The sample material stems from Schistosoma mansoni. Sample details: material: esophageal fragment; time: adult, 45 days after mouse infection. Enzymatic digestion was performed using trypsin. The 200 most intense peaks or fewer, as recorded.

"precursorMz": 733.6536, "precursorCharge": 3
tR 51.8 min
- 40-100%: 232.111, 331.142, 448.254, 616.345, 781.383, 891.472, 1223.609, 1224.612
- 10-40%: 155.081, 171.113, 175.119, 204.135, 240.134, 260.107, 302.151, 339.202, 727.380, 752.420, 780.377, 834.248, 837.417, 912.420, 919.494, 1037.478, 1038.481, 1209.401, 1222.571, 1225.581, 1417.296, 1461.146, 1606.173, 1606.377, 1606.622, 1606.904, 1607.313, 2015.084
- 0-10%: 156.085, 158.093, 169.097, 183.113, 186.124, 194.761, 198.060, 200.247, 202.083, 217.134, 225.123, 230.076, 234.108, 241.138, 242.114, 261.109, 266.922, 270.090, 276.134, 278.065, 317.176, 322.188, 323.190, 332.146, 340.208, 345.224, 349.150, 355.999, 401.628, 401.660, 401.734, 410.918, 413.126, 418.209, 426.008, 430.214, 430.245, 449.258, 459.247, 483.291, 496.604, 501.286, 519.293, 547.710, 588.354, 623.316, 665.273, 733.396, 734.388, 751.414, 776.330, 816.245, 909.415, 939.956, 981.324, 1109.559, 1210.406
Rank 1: C[+57.0215]DHSSC[+57.0215]SFNNVFQPAPFGK
Conf.: almost certain
Mods: carbamidomethylation on C1 and carbamidomethylation on C6 | Formula: C95H135N27O30S2 | Error: +3.6 ppm | Share of listed intensity explained: 31% | Backbone bonds with an ion: 9 of 18 | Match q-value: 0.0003 | Protein match: ATP-diphosphohydrolase 1 (ATPDase1, Q7YTA4) | Protein positions: 370-388 | Order not shown by the fragments: C1-H3, S4-S7, F12-Q13, P16-F17, G18-K19
Identified fragments:
y2-H2O 186.124
b3-H2O²⁺ 198.060
y2 204.135
internal PFG 302.151
internal SFN 349.150
b3 413.126
y4-H2O 430.245
y4 448.254
y4 M+1 449.258
y5 519.293
y6 616.345
y7-NH3 727.380
b7-H2O 816.245
b7 834.248
y8 891.472
b8 981.324
b10 1209.401
b10 M+1 1210.406
Probably co-isolated: GIC[+57.0215]VVPGSGFGQQEGTYHFR/3 at m/z 732.68, with b2 171.113, y1 175.119, y2 322.188, b3 331.142, b4 430.214, y3 459.247, y6 780.377, y7 909.415, y8 1037.478